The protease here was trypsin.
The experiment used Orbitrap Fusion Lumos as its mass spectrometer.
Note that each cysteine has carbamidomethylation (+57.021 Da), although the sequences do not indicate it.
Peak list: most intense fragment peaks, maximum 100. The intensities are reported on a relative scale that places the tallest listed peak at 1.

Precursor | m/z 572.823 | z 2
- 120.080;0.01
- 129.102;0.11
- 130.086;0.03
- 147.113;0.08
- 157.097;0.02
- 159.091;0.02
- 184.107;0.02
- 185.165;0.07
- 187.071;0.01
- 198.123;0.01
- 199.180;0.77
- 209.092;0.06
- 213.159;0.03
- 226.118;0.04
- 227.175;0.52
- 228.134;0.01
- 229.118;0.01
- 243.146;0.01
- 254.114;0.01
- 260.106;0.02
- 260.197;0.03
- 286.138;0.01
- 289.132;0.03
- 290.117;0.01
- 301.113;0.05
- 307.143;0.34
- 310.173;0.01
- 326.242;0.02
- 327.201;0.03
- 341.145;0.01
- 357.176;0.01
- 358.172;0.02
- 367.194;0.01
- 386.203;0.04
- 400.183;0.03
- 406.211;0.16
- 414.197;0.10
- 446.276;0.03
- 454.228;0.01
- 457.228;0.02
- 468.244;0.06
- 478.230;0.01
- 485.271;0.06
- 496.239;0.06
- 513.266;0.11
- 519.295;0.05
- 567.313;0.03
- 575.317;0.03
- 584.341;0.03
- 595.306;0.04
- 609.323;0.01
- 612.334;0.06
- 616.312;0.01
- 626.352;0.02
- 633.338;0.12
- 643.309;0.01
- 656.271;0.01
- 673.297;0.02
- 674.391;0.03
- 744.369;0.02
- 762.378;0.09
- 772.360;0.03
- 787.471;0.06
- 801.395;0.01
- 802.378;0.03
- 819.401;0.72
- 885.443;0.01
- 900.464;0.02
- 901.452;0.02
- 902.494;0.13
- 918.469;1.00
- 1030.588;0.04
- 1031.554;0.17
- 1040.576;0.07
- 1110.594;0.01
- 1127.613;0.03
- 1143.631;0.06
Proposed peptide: NKDLVEWLK
Assignment confidence: strong, 90%
Formula: C53H85N13O15
Bond coverage: 8 of 8
Precursor neutral mass: 1143.631 Da
Residues whose order the peaks leave open: none
Identified fragments:
129.102 → y1-H2O
130.086 → y1-NH3
147.113 → y1
159.091 → imm W
226.118 → b2-NH3
243.146 → b2
260.197 → y2
341.145 → b3-NH3
358.172 → b3
446.276 → y3
454.228 → b4-NH3
575.317 → y4
674.391 → y5
787.471 → y6
885.443 → b7
902.494 → y7
1030.588 → y8